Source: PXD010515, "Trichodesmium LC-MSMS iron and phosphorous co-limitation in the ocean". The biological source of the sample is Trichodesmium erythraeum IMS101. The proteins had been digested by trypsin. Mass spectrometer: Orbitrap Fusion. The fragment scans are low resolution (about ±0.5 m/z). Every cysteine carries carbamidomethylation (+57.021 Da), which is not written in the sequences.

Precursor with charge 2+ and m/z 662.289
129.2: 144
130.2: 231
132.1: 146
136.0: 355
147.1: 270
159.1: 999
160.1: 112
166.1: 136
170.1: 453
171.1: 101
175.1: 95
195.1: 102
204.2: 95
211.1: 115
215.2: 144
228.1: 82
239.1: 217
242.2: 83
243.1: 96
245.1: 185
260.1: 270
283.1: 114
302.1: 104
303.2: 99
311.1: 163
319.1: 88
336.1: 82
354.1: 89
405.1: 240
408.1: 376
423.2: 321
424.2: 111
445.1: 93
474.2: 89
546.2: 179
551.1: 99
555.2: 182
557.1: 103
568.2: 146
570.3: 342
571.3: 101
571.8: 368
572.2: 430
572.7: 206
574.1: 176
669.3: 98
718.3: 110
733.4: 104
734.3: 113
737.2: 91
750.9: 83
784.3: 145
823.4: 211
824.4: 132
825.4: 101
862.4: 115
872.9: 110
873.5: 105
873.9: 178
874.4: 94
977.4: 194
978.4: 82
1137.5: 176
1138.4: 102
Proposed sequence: WCDEYFYLK (confidence 0.99)
Mods: only the fixed ones
Molecular formula: C64H82N12O17S
Calculated monoisotopic mass: 1322.5642 Da
Share of listed intensity explained: 27%
Backbone bonds with an ion: 8 of 8
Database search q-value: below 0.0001
Protein match: Oxygen-dependent coproporphyrinogen-III oxidase (hemF, Q116P7)
Protein positions: 177-185
Species: Trichodesmium erythraeum
Stretches of unproven order: none
Ions assigned:
129.2: 144 <y1-H2O>
130.2: 231 <unknown>
132.1: 146 <unknown>
136.0: 355 <imm Y>
147.1: 270 <y1>
159.1: 999 <unknown>
160.1: 112 <unknown>
166.1: 136 <unknown>
170.1: 453 <unknown>
171.1: 101 <unknown>
175.1: 95 <unknown>
195.1: 102 <unknown>
204.2: 95 <unknown>
211.1: 115 <unknown>
215.2: 144 <unknown>
228.1: 82 <unknown>
239.1: 217 <unknown>
242.2: 83 <y2-H2O>
243.1: 96 <y2-NH3>
245.1: 185 <unknown>
260.1: 270 <y2>
283.1: 114 <unknown>
302.1: 104 <unknown>
303.2: 99 <unknown>
311.1: 163 <unknown>
319.1: 88 <a2>
336.1: 82 <unknown>
354.1: 89 <unknown>
405.1: 240 <unknown>
408.1: 376 <unknown>
423.2: 321 <y3>
424.2: 111 <y3 13C>
445.1: 93 <unknown>
474.2: 89 <unknown>
546.2: 179 <unknown>
551.1: 99 <unknown>
555.2: 182 <unknown>
557.1: 103 <unknown>
568.2: 146 <unknown>
570.3: 342 <y4>
571.3: 101 <y4 13C>
571.8: 368 <unknown>
572.2: 430 <unknown>
572.7: 206 <unknown>
574.1: 176 <unknown>
669.3: 98 <unknown>
718.3: 110 <unknown>
733.4: 104 <y5>
734.3: 113 <unknown>
737.2: 91 <unknown>
750.9: 83 <unknown>
784.3: 145 <unknown>
823.4: 211 <unknown>
824.4: 132 <unknown>
825.4: 101 <unknown>
862.4: 115 <y6>
872.9: 110 <unknown>
873.5: 105 <unknown>
873.9: 178 <unknown>
874.4: 94 <unknown>
977.4: 194 <y7>
978.4: 82 <y7 13C>
1137.5: 176 <y8>
1138.4: 102 <y8 13C>